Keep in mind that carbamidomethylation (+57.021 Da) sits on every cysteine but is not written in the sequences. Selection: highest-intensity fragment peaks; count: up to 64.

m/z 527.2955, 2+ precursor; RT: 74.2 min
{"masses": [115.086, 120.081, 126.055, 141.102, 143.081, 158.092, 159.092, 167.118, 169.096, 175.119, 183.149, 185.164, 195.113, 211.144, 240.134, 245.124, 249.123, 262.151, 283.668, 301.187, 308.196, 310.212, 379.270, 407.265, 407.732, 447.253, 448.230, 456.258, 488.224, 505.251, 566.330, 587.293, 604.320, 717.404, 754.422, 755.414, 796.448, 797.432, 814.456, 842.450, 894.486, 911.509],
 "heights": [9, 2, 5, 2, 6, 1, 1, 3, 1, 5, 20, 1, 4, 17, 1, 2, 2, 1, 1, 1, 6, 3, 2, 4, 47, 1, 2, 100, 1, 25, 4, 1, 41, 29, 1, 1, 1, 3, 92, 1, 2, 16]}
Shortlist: {"AAPPLVGWSR": "secure, 99%"}
PTMs: none
Molecular formula: C49H76N14O12
Monoisotopic mass: 1052.5767 Da
Intensity explained: 95%
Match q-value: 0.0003
Protein: Rhodopsin (RHO, P02699)
Protein's organism: Bos taurus
Cleavage: one end was not made by the enzyme
Residues whose order the peaks leave open: none
Annotated peaks:
- 175.119: y1
- 262.151: y2
- 448.230: y3
- 505.251: y4
- 604.320: y5
- 717.404: y6
- 814.456: y7
- 407.732: y7++
- 911.509: y8
- 456.258: y8++
- 143.081: b2
- 240.134: b3
- 158.092: y1-NH3
- 245.124: y2-NH3
- 488.224: y4-NH3
- 587.293: y5-NH3
- 796.448: y7-H2O
- 797.432: y7-NH3
- 894.486: y8-NH3
- 447.253: y8-H2O++
- 115.086: a2
- 141.102: internal AP-CO
- 167.118: internal PP-CO
- 169.096: internal AP
- 183.149: internal PL-CO
- 195.113: internal PP
- 211.144: internal PL
- 308.196: internal PPL
- 310.212: internal PLV
- 407.265: internal PPLV
- 159.092: W immonium

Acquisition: Biological source: Bos taurus. Rod outer segments in LiP buffer, calmodulin titration, 5 min proteinase K or water, boiled, deoxycholate, TCEP/iodoacetamide, trypsin/Lys-C, C18 cleanup; Easy-nLC 1200 C18 120 min gradient, Orbitrap Exploris 480, 41-window DIA; pooled DDA for library. Recorded for this sample: material: rod outer segment membranes. Proteolysis: trypsin. Peptides were fragmented with HCD and the spectra were recorded on Orbitrap Exploris 480.